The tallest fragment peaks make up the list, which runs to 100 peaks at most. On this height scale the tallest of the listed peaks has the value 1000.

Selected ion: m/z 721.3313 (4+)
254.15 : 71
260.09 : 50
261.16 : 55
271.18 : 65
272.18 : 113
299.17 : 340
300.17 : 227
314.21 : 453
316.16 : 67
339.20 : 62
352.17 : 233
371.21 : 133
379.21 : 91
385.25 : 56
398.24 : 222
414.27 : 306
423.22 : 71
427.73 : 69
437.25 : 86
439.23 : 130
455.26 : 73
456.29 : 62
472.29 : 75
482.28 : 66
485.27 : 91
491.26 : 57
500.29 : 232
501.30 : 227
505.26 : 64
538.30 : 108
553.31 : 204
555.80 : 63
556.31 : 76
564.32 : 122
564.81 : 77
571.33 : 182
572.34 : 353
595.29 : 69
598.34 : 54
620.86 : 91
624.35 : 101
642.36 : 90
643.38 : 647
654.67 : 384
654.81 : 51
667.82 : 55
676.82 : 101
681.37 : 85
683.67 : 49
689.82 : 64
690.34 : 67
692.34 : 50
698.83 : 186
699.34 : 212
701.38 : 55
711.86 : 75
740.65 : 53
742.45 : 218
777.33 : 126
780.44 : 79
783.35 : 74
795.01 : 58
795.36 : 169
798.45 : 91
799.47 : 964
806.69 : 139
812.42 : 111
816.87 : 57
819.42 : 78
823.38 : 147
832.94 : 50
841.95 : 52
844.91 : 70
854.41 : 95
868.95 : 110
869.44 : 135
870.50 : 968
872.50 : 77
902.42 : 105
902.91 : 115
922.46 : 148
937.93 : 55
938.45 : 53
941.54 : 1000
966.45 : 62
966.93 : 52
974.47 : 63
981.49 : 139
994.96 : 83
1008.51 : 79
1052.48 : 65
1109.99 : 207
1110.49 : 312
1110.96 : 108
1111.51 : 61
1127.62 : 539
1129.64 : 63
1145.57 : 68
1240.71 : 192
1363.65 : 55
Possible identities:
- FGFIAQDDGGADVFC[Carbamidomethyl]HHTAIQTDGFR (0.90)
PTMs: carbamidomethylation on C15; Chemical formula: C127H180N36O40S; Calculated monoisotopic mass: 2881.2878 Da; Mass error: +2.9 ppm; Intensity explained: 12%; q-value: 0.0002; Protein: Cold-shock protein CspA (cspA, Q1DBV4); Residues: 15-40; Organism: Myxococcus xanthus
Assignments: 352.17 -> b3, 379.21 -> y3, 595.29 -> y5, 795.36 -> y13++, 806.69 -> y22+++, 844.91 -> y14++, 902.42 -> y15++, 937.93 -> y16++, 966.45 -> y17++, 994.96 -> y18++, 1008.51 -> y9, 1052.48 -> y19++, 1109.99 -> y20++, 1110.49 -> y20++ 13C, 1145.57 -> y10

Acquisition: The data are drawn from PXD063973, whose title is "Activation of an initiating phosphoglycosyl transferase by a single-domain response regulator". Species: Myxococcus xanthus DK 1622. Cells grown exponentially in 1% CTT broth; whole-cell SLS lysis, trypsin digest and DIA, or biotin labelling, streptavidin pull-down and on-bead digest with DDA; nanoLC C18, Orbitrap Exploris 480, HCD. Proteins were cut into peptides with trypsin. Measured on Orbitrap Exploris 480 (HCD).